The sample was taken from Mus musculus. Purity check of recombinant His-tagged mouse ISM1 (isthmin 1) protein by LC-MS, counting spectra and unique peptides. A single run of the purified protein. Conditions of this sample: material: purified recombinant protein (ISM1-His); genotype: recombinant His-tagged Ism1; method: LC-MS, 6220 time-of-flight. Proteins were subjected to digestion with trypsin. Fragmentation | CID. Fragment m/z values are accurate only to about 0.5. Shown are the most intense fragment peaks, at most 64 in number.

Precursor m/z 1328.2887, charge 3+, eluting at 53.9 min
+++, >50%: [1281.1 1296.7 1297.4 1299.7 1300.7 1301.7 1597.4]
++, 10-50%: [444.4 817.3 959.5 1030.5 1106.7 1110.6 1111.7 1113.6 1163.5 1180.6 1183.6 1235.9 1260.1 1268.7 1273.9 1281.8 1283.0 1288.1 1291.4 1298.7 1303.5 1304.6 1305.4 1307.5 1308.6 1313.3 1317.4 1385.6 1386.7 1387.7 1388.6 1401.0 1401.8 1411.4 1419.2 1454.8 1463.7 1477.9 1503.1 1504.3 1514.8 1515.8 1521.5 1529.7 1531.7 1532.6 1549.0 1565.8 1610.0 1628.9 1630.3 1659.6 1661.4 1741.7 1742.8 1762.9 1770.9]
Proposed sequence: SGASDRQDAAAGNVSGSQLQNNLNLESDSTSETSFPLSK (confidence 90%)
Formula: C161H260N50O68 | Explained intensity: 29% | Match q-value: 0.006 | Protein match: Isthmin 1, angiogenesis inhibitor (Ism1, V9GXR4) | Location: 27-65 | Measured neutral mass: 3981.844 Da | Stretches of unproven order: S1-D8, G12-V14, S15-S17, Q18-L25, S27-D28, S29-F35, P36-K39
Annotated peaks:
444.4,y4
1183.6,y11
1385.6,y13
1514.8,y14
817.3,b8
959.5,b10
1030.5,b11
1300.7,b14
1531.7,b17
1299.7,b26^2+
1401.0,b28^2+
1301.7,b14 13C
1386.7,y13 13C
1515.8,y14 13C
1532.6,b17 13C